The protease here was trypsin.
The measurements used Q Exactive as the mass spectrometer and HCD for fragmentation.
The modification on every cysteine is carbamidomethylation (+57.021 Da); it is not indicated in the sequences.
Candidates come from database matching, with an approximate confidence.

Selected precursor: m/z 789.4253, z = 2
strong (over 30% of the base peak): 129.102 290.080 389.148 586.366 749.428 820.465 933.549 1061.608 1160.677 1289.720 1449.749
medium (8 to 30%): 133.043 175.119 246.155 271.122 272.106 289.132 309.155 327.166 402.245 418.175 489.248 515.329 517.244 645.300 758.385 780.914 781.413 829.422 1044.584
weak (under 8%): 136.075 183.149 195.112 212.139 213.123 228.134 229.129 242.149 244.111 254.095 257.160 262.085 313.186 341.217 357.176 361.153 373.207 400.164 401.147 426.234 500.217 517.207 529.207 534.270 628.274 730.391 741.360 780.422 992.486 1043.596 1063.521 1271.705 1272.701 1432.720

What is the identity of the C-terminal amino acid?
Arginine, i.e. R.

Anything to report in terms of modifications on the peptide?
The answer is no.

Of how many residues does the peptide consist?
The peptide has 14 residues.

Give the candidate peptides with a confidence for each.
KCEVQLAYAIGVAR (prob. 0.99)

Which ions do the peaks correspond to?
133.043 imm(C(cam)) | 136.075 imm(Y) | 175.119 y1 | 228.134 internal VQ | 229.129 y2-NH3 | 242.149 internal QL | 246.155 y2 | 262.085 internal CE-CO | 271.122 b2-H2O | 272.106 b2-NH3 | 289.132 b2 | 290.080 internal CE | 313.186 internal QLA | 341.217 internal VQL | 357.176 internal EVQ | 389.148 internal CEV | 400.164 b3-H2O | 401.147 b3-NH3 | 402.245 y4 | 418.175 b3 | 489.248 a4 | 500.217 b4-NH3 | 515.329 y5 | 517.207 internal CEVQ | 517.244 b4 | 586.366 y6 | 628.274 b5-NH3 | 645.300 b5 | 730.391 a6 | 741.360 b6-NH3 | 749.428 y7 | 758.385 b6 | 780.422 precursor-H2O²⁺ | 780.914 precursor-NH3²⁺ | 781.413 precursor-NH3²⁺ M+1 | 820.465 y8 | 829.422 b7 | 933.549 y9 | 992.486 b8 | 1044.584 y10-NH3 | 1061.608 y10 | 1063.521 b9 | 1160.677 y11 | 1271.705 y12-H2O | 1272.701 y12-NH3 | 1289.720 y12 | 1432.720 y13-NH3 | 1449.749 y13